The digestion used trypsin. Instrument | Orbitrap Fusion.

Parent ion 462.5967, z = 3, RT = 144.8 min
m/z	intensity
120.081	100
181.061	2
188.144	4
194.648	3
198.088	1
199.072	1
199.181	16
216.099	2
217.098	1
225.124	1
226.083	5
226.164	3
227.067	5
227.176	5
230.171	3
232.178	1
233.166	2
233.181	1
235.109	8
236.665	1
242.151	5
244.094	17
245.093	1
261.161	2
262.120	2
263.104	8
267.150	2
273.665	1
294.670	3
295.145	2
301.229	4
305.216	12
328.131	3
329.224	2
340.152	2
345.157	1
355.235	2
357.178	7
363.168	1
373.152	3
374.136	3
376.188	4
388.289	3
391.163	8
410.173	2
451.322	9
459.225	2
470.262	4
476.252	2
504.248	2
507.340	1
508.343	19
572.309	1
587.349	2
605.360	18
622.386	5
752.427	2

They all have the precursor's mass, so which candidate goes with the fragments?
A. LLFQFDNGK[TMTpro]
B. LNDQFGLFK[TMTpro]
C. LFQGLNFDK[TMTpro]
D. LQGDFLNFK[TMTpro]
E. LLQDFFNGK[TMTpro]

Final answer: E, LLQDFFNGK[TMTpro]. Matching b and y ions: 5 for A, 2 for B, 3 for C, 3 for D and 7 for E.

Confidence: 99%
Peak labels: y1 = 451.322, y1²⁺ = 226.164, y2 = 508.343, y3 = 622.386, b2 = 227.176, b3 = 355.235, b4 = 470.262, y3-NH3 = 605.360, y4-NH3 = 752.427, a2 = 199.181, int. QD-CO = 216.099, int. DF-CO = 235.109, int. LQ = 242.151, int. QD = 244.094, int. FN = 262.120, int. DF = 263.104, int. FF-CO = 267.150, int. FF = 295.145, int. LQD = 357.178, int. QDF = 391.163, int. DFF = 410.173, int. LQDF = 504.248, immonium F = 120.081, intact tag = 305.216